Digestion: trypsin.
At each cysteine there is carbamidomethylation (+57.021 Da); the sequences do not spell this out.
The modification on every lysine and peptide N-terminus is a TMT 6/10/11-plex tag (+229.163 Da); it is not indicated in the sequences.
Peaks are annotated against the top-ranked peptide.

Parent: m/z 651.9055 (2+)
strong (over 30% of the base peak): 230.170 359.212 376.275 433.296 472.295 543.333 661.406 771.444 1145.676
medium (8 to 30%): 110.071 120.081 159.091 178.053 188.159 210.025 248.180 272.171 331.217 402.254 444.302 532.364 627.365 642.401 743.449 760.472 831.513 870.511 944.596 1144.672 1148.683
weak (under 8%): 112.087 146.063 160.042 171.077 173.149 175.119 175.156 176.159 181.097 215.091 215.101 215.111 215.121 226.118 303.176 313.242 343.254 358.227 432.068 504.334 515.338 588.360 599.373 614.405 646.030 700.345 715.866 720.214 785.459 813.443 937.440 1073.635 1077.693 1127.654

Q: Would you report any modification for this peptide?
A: Modifications to report: none.

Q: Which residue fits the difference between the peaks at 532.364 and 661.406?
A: Subtraction gives 129.042, which matches the residue mass of glutamate (E) (129.043).

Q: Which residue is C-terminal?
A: Lysine, i.e. K.

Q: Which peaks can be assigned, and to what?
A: 376.275 y1+ +K | 433.296 y2+ +G | 532.364 y3+ +V | 661.406 y4+ +E | 760.472 y5+ +V | 831.513 y6+ +A | 944.596 y7+ +L | 359.212 b1+ +E | 472.295 b2+ +L | 543.333 b3+ +A | 642.401 b4+ +V | 771.444 b5+ +E | 870.511 b6+ +V | 743.449 y5-NH3+ | 331.217 a1+ | 444.302 a2+ | 515.338 a3+ | 614.405 a4+ | 230.170 whole tag

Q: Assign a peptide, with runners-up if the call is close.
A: ELAVEVGK [0.99]

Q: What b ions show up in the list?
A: b1, b2, b3, b4, b5 and b6.

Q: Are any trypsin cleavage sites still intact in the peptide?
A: None.